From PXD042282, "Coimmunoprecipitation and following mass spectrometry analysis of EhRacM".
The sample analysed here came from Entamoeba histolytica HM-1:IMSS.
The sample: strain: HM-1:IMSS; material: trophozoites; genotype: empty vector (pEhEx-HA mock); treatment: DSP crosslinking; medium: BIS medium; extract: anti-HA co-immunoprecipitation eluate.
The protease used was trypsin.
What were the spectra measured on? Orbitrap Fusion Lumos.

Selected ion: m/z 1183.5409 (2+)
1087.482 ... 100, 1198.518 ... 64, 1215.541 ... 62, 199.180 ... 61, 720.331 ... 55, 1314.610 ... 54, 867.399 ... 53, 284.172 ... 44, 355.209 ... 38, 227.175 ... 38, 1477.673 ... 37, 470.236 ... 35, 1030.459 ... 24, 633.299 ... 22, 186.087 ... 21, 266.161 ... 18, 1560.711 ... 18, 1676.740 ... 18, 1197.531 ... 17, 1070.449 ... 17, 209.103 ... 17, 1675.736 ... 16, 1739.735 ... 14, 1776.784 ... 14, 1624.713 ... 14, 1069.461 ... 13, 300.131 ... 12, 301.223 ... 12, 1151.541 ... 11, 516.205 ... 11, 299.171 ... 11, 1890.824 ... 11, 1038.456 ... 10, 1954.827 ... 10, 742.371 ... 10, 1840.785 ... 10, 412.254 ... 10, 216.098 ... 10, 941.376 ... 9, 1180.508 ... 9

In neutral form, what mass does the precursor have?
The calculation (m/z − 1.00728) × 2 returns 2365.067 Da.

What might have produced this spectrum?
IIGQNTDM(+15.99)YVQGYFSYDAHK
Confidence: confident, 99%
Runners-up: n/a

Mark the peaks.
186.087: internal GQ | 199.180: a(2) | 209.103: internal AH | 216.098: internal NT | 227.175: b(2) | 266.161: y(2)-H2O | 284.172: y(2) | 299.171: internal IGQ | 300.131: internal GQN | 355.209: y(3) | 412.254: b(4) | 470.236: y(4) | 633.299: y(5) | 720.331: y(6) | 742.371: b(7) | 867.399: y(7) | 1030.459: y(8) | 1038.456: y(18)-CH4SO 2+ | 1070.449: y(18) 2+ | 1087.482: y(9) | 1151.541: b(10) | 1197.531: y(10)-H2O | 1198.518: y(10)-NH3 | 1215.541: y(10) | 1314.610: y(11) | 1477.673: y(12) | 1560.711: y(13)-CH4SO | 1624.713: y(13) | 1675.736: y(14)-CH4SO | 1676.740: y(14)-CH4SO M+1 | 1739.735: y(14) | 1776.784: y(15)-CH4SO | 1840.785: y(15) | 1890.824: y(16)-CH4SO | 1954.827: y(16)

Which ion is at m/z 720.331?
The ion y(6) gives the peak at m/z 720.331; it corresponds to the last 6 residues (SYDAHK), charge 1+.